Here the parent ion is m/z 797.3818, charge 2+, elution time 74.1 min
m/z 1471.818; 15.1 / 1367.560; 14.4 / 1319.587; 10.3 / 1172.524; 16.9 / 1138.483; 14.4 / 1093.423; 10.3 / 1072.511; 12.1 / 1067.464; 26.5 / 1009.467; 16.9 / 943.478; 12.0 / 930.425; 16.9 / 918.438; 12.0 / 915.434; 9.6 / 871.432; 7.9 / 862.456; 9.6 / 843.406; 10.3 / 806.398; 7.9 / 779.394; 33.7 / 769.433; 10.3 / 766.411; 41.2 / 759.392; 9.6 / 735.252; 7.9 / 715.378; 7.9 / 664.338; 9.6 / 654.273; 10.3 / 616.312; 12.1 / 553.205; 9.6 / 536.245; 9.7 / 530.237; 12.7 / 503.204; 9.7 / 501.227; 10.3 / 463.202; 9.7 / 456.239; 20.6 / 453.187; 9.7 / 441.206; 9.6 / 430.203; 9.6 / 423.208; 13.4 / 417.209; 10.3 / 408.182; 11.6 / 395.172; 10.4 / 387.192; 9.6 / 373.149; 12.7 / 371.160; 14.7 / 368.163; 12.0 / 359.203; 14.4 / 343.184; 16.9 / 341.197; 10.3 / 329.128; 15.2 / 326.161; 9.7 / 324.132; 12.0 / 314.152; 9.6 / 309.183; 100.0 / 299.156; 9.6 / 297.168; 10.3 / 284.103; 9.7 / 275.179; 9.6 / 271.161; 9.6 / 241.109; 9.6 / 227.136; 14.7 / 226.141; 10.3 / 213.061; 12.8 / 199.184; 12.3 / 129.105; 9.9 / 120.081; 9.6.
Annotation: 930.425 y8+, 1067.464 y9+ +H, 1367.560 y12+ +NDA, 456.239 b4+, 664.338 b6+ +AH, 1009.467 b9+ +DTE, 1172.524 b10+ +Y, 1319.587 b11+ +F, 199.184 a2+, 120.081 Imm-F
Proposed sequence: IINDAHDTEYFAGK
Chance of being right: 0.99
Runners-up: none found
Molecular formula: C71H104N18O24
Explained intensity: 17%
Backbone bonds with an ion: 7 of 13
Observed mass: 1592.749 Da
Residues whose order the peaks leave open: N3-D4, D7-E9, A12-K14

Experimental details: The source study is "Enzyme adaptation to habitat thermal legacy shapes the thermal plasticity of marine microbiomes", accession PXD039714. Experimental condition: organism: marine sediment microbial community; material: marine sediment proteome. Cleavage enzyme: trypsin. Instrument = TripleTOF 5600.